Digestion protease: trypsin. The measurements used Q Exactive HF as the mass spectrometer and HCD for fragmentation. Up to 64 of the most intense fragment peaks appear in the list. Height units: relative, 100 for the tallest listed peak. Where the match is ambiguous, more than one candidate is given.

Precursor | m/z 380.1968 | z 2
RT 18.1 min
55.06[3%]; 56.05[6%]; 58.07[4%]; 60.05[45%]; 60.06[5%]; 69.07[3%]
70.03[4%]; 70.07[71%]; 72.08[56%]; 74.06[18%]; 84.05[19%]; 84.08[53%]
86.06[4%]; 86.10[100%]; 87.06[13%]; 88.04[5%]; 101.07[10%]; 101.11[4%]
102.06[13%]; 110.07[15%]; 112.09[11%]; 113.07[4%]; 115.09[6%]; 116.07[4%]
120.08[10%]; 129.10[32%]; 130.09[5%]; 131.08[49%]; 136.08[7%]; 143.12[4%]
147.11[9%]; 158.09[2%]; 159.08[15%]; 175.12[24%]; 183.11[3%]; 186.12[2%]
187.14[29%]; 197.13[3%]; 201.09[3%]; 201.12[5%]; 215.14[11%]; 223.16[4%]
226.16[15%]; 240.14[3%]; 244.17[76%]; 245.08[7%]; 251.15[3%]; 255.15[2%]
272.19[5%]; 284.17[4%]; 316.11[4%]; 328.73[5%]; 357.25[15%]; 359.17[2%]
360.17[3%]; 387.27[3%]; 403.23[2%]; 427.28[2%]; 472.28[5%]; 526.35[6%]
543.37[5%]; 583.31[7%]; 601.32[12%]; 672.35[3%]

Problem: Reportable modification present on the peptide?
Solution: No.

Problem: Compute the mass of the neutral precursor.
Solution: The m/z less the proton mass (1.00728), all multiplied by 2, is 758.379 Da.

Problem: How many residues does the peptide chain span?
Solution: 7 residues in total.

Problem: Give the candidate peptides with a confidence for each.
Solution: SAEDLPK 99%

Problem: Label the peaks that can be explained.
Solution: 147.11 y1; 244.17 y2; 357.25 y3; 472.28 y4; 601.32 y5; 672.35 y6; 159.08 b2; 129.10 y1-H2O; 130.09 y1-NH3; 226.16 y2-H2O; 583.31 y5-H2O; 60.05 a1; 131.08 a2; 201.09 internal-AE; 245.08 internal-ED; 316.11 internal-AED; 70.07 imm P; 84.05 imm E-H2O; 84.08 imm K-NH3; 86.10 imm L/I; 88.04 imm D; 101.11 imm K; 102.06 imm E

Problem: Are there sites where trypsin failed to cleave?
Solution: No missed cleavages.

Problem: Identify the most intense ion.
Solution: The peak at m/z 86.10 is imm L/I: the immonium ion of leucine or isoleucine.